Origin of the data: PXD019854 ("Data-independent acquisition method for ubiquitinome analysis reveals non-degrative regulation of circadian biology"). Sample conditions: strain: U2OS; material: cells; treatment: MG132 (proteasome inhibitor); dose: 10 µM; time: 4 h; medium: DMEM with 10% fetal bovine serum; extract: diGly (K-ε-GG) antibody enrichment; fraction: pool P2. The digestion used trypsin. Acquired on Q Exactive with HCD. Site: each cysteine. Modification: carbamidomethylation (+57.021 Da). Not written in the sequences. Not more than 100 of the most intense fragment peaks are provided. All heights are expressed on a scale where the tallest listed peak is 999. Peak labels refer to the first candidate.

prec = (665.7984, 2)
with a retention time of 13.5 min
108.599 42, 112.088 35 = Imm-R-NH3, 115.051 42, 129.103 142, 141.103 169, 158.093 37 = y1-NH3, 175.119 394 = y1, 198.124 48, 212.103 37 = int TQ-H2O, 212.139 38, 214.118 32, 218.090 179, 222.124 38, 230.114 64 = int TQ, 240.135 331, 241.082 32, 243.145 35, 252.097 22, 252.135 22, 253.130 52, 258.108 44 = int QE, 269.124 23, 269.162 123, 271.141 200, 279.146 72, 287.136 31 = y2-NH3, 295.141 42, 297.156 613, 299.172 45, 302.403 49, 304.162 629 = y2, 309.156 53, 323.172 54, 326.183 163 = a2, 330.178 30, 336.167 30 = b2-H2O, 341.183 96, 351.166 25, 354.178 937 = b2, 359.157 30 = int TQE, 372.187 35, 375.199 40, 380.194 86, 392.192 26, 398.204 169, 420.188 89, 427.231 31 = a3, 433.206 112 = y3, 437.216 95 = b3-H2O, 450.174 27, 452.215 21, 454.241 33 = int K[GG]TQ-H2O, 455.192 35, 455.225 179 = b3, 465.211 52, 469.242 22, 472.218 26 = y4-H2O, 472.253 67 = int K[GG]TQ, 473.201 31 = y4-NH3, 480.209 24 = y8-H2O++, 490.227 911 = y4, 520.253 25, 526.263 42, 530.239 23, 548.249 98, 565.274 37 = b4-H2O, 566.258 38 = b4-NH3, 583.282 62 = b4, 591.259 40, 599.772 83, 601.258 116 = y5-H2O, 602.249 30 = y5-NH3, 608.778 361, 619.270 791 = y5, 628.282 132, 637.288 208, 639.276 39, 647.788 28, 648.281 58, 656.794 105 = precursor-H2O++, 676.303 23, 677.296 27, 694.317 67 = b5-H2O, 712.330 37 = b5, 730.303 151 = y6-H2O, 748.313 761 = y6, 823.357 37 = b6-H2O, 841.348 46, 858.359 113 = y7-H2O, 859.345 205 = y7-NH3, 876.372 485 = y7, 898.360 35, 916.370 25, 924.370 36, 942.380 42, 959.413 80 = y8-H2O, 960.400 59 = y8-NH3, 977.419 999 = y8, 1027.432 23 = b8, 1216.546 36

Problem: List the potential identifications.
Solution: [Gln->pyro-Glu]-QK[GG]TQEEGEER (99%)